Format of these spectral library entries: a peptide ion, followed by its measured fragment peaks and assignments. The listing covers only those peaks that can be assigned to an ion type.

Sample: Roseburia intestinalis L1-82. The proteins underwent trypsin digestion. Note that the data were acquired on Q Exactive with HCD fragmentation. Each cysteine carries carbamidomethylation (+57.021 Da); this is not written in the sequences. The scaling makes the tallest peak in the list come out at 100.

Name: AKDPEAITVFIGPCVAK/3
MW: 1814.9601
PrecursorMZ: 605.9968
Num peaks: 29
129.10 29 y1-H2O
147.11 8 y1
200.14 10 b2
201.12 12 y2-NH3
218.15 10 y2
227.10 9 internal-PE
258.09 11 internal-PC
298.14 17 b3-NH3
315.11 21 internal-GPC
315.17 10 b3
317.22 9 y3
357.16 9 internal-PCV
404.71 12 b8-H2O++
411.22 8 internal-PEAI
413.17 12 internal-DPEA
413.72 7 b8++
414.18 10 internal-GPCV
428.20 7 internal-IGPC
574.30 36 y5
612.30 21 b6
631.32 100 y6
725.38 15 b7
744.41 44 y7
808.42 21 b8-H2O
826.43 16 b8
891.47 42 y8
925.50 18 b9
990.54 7 y9
1072.57 10 b10
P(correct): 99%

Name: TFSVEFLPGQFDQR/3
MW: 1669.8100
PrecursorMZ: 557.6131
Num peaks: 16
120.08 84 immonium F
155.08 14 internal-PG
159.11 16 internal-SV-CO
175.12 23 y1
187.11 33 internal-SV
221.13 55 a2
249.12 22 b2
283.14 25 y4++
303.18 100 y2
318.14 16 b3-H2O
424.21 41 y7++
545.23 13 internal-PGQFD
565.27 23 y4
693.33 19 y5
750.35 45 y6
847.40 99 y7
P(correct): 99%

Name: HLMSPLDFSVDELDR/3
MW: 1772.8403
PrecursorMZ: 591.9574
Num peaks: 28
158.09 9 y1-NH3
159.11 17 internal-SV-CO
175.12 63 y1
183.15 13 internal-PL-CO
187.11 9 internal-SV
211.14 8 internal-PL
223.16 25 a2
235.11 29 internal-FS
245.08 14 internal-DE
251.15 49 b2
283.64 14 b5++
290.15 11 y2
326.17 26 internal-PLD
364.18 22 b3-H2O
382.19 16 b3
403.23 23 y3
451.21 39 b4-H2O
469.22 68 b4
514.26 10 y4-H2O
532.27 50 y4
647.30 100 y5
679.36 16 b6
746.37 44 y6
794.39 58 b7
833.40 53 y7
980.47 13 y8
1010.48 13 b9-H2O
1095.49 12 y9
P(correct): 99%